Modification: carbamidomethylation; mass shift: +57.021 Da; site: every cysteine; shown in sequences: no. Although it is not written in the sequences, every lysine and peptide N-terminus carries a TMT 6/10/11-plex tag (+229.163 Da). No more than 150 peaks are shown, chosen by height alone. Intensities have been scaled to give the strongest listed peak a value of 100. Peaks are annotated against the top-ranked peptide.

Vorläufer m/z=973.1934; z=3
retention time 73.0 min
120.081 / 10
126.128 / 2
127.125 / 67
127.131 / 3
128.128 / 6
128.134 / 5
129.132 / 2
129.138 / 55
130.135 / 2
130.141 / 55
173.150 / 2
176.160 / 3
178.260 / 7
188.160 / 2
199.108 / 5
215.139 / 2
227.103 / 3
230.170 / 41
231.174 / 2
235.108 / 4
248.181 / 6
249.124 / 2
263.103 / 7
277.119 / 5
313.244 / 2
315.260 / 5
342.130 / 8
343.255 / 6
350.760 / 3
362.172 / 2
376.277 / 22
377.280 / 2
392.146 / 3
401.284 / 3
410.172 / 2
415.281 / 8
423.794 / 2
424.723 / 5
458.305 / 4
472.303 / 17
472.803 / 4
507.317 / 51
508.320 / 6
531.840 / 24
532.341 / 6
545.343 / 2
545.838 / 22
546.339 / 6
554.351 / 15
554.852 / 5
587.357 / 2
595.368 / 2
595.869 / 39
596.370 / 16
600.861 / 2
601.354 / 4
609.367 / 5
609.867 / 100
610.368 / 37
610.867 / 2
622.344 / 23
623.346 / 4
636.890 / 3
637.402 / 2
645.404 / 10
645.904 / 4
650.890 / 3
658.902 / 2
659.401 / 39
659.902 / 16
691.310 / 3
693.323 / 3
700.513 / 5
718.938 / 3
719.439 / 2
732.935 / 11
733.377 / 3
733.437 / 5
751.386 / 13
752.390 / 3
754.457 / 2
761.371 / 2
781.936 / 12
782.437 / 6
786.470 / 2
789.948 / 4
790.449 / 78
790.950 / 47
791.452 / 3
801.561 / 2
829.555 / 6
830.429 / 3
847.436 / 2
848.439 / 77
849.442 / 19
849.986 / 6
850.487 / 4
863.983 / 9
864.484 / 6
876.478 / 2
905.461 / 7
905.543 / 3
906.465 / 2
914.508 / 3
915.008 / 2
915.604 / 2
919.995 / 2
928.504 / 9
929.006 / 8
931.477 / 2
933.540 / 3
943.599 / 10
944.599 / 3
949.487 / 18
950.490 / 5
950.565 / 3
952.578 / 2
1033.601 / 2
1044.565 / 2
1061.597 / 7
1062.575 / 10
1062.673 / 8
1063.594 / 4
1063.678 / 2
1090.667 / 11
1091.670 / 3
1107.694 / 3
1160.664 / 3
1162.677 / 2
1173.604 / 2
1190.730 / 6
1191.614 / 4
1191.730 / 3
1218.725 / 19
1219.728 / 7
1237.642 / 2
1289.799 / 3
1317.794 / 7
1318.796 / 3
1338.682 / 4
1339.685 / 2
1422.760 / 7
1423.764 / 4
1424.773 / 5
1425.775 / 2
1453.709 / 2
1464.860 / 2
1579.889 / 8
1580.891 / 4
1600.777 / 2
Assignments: [(376.28, "y1 +K"), (507.32, "y2 +M"), (622.34, "y3 +D"), (751.39, "y4 +E"), (848.44, "y5 +P"), (424.72, "y5^2+"), (949.49, "y6 +T"), (1062.58, "y7 +L"), (1191.61, "y8 +E"), (1338.68, "y9 +F"), (1453.71, "y10 +D"), (1600.78, "y11 +F"), (343.26, "b1 +I"), (700.51, "b2 +K"), (350.76, "b2^2+"), (829.56, "b3 +E"), (415.28, "b3^2+"), (943.60, "b4 +N"), (472.30, "b4^2+"), (1090.67, "b5 +F"), (545.84, "b5^2+"), (1218.73, "b6 +Q"), (609.87, "b6^2+"), (1317.79, "b7 +V"), (659.40, "b7^2+"), (1464.86, "b8 +F"), (732.94, "b8^2+"), (1579.89, "b9 +D"), (790.45, "b9^2+"), (863.98, "b10^2+ +F"), (928.50, "b11^2+ +E"), (733.38, "y4-18"), (830.43, "y5-18"), (931.48, "y6-18"), (1044.57, "y7-18"), (1173.60, "y8-18"), (600.86, "b6-18^2+"), (601.35, "b6-17^2+"), (650.89, "b7-17^2+"), (781.94, "b9-17^2+"), (920.00, "b11-17^2+"), (315.26, "a1"), (801.56, "a3"), (915.60, "a4"), (1062.67, "a5"), (1190.73, "a6"), (1289.80, "a7"), (199.11, "internal TP"), (215.14, "internal LT"), (227.10, "internal PE"), (235.11, "internal FD-28"), (249.12, "internal FE-28"), (263.10, "internal FD"), (277.12, "internal FE"), (342.13, "internal PED"), (362.17, "internal VFD"), (392.15, "internal DFE"), (410.17, "internal FDF"), (120.08, "Imm-F"), (230.17, "whole tag"), (126.13, "reporter"), (127.13, "reporter"), (127.13, "reporter"), (128.13, "reporter"), (128.13, "reporter"), (129.13, "reporter"), (129.14, "reporter"), (130.14, "reporter"), (130.14, "reporter"), (231.17, "whole tag iso1"), (377.28, "y1 iso1"), (472.80, "b4^2+ iso1"), (508.32, "y2 iso1"), (546.34, "b5^2+ iso1"), (610.37, "b6^2+ iso1"), (610.87, "b6^2+ iso2"), (623.35, "y3 iso1"), (659.90, "b7^2+ iso1"), (733.44, "b8^2+ iso1"), (752.39, "y4 iso1"), (782.44, "b9-17^2+ iso1"), (790.95, "b9^2+ iso1"), (791.45, "b9^2+ iso2"), (849.44, "y5 iso1"), (864.48, "b10^2+ iso1"), (929.01, "b11^2+ iso1"), (944.60, "b4 iso1"), (950.49, "y6 iso1"), (1063.68, "a5 iso1"), (1091.67, "b5 iso1"), (1191.73, "a6 iso1"), (1219.73, "b6 iso1"), (1318.80, "b7 iso1"), (1339.69, "y9 iso1"), (1580.89, "b9 iso1")]
What it could be:
* IKENFQVFDFELTPEDMK	high, 99%
Chemical formula: C126[13C]12H212N25[15N]3O38S
Monoisotopic mass: 2916.5552 Da
Precursor error: +1.1 ppm
Bond coverage: 17 of 17
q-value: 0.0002
From protein: NADP-dependent oxidoreductase domain-containing protein (LOC100768090, A0A8C2LMZ2)
Organism: Cricetulus griseus
Neutral mass: 2916.558 Da

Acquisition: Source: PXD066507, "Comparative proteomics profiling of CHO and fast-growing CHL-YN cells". Biological source: Cricetulus griseus. RIPA lysis, DTT/iodoacetamide, SP3 cleanup, on-bead trypsin digestion, TMT10plex labelling, pooling, basic reversed-phase fractionation into 24 fractions; nanoLC C18 90 min gradient, Orbitrap Fusion Lumos, data-dependent top-15 HCD MS2. Digestion was done with trypsin. MS/MS on Orbitrap Fusion Lumos, fragmentation by HCD.